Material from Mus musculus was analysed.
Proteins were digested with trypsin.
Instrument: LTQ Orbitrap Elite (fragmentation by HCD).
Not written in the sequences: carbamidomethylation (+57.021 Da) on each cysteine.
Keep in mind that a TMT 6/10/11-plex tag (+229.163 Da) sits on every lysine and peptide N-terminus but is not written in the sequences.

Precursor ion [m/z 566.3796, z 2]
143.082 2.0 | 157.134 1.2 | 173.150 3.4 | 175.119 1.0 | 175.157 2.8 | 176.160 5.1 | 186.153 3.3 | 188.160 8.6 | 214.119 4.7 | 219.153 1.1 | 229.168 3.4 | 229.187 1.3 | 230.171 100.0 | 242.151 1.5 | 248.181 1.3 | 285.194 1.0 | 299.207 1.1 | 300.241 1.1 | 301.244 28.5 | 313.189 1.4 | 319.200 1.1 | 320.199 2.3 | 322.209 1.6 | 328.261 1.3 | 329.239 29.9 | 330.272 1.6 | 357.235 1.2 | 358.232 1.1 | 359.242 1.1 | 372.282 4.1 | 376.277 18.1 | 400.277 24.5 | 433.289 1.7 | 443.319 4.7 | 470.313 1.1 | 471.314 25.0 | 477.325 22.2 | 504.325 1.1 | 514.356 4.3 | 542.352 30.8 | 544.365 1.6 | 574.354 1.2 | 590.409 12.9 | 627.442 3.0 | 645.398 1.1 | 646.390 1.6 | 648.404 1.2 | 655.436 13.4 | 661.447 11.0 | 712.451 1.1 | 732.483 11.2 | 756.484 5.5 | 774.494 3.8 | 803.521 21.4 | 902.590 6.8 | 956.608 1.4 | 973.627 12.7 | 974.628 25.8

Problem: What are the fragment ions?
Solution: 143.082 is internal AA, 214.119 is internal AAA, 230.171 is intact tag, 301.244 is a1+, 329.239 is b1+, 358.232 is y5-NH3++, 372.282 is a2+, 376.277 is y1+, 400.277 is b2+, 443.319 is a3+, 471.314 is b3+, 477.325 is y2+, 514.356 is a4+, 542.352 is b4+, 590.409 is y3+, 627.442 is a5+, 655.436 is b5+, 661.447 is y4+, 732.483 is y5+, 756.484 is b6+, 803.521 is y6+

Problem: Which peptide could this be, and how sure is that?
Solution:
  VAAALTK (confidence 95%)

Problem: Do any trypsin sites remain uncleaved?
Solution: The peptide contains none.

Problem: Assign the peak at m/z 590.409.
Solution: What appears at m/z 590.409 is y3+, namely the last 3 residues (LTK), charge 1+.